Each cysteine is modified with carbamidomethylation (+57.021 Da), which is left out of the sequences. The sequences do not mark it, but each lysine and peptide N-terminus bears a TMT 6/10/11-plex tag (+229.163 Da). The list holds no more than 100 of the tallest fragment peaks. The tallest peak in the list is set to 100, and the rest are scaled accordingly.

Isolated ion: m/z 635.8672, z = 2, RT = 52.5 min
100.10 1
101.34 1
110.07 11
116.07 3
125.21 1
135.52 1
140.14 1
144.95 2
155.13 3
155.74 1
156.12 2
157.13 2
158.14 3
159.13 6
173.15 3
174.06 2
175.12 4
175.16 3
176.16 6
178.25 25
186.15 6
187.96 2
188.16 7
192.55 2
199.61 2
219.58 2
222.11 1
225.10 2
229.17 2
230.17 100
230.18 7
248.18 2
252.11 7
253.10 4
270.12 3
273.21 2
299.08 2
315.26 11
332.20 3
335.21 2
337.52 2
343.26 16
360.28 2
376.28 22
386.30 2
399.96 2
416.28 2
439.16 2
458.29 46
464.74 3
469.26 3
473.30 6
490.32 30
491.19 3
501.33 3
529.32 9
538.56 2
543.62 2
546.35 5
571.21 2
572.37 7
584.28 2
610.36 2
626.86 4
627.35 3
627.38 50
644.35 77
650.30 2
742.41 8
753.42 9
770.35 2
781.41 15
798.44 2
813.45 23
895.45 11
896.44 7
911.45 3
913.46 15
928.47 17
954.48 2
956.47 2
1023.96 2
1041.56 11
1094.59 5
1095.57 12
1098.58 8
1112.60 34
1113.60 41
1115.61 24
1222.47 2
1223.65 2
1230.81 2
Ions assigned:
376.28  y(1) +K
490.32  y(2) +N
627.38  y(3) +H
742.41  y(4) +D
813.45  y(5) +A
928.47  y(6) +D
464.74  y(6)^2
343.26  b(1) +L
458.29  b(2) +D
529.32  b(3) +A
644.35  b(4) +D
781.41  b(5) +H
895.45  b(6) +N
473.30  y(2)-17
610.36  y(3)-17
911.45  y(6)-17
315.26  a(1)
501.33  a(3)
753.42  a(5)
626.86  p-18^2
627.35  p-17^2
225.10  internal DH-28
252.11  internal HN
253.10  internal DH
439.16  internal DADH
110.07  immonium H
230.17  tag ion
Peptide: LDADHNK
Reliability: confident
Mods: only the fixed ones
Chemical formula: C49[13C]8H93N13[15N]2O17
Calculated mass: 1269.7083 Da
Precursor mass error: +9.1 ppm
Matched intensity: 61%
Protein match: Glutamine--tRNA ligase (glnS, B8G0E0)
Organism: Desulfitobacterium hafniense
Neutral mass: 1269.720 Da
Order taken from the database: none

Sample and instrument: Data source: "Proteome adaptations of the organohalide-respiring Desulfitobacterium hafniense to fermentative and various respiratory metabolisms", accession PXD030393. Species sampled: Desulfitobacterium hafniense DCB-2. Recorded for this sample: strain: DCB-2; material: cells; extract: OFF-Gel peptide fraction; fraction: 05. Protein digestion was performed with trypsin. The spectra come from Orbitrap Fusion Lumos, and fragmentation was by HCD.